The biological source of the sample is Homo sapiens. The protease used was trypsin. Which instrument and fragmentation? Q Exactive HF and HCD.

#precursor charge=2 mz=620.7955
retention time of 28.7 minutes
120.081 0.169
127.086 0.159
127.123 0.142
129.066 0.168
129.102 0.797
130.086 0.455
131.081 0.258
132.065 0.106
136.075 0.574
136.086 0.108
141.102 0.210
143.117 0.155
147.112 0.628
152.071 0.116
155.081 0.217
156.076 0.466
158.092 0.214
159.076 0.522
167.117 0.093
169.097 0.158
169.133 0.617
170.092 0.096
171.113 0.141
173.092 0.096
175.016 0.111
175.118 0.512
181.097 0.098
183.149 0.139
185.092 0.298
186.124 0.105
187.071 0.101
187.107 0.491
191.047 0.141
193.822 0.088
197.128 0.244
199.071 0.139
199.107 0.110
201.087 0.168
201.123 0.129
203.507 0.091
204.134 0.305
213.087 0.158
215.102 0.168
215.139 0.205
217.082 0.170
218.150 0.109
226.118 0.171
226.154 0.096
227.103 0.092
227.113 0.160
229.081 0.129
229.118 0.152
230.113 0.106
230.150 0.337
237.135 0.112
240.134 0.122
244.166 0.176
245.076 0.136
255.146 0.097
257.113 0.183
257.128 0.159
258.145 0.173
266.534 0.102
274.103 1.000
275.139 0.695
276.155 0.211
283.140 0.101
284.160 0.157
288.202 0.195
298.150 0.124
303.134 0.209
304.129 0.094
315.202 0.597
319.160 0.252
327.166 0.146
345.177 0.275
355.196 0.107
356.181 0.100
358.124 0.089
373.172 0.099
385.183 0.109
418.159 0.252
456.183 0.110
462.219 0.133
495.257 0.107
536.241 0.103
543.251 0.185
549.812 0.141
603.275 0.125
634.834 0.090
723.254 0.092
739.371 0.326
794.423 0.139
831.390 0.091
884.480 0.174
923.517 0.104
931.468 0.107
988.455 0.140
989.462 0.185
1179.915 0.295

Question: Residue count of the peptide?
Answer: Length: 13 residues.

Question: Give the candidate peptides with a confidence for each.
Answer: SADVEPVSASAAH
Estimated confidence: very high, 99%

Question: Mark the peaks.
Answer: y1 = 156.076, y2 = 227.113, y3 = 298.150, y4 = 385.183, y6 = 543.251, y8 = 739.371, b2 = 159.076, b3 = 274.103, b4 = 373.172, a2 = 131.081, a4 = 345.177

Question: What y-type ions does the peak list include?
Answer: y1, y2, y3, y4, y6 and y8.

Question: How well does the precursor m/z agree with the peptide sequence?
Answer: +2.7 ppm, based on a calculated m/z of 620.7938.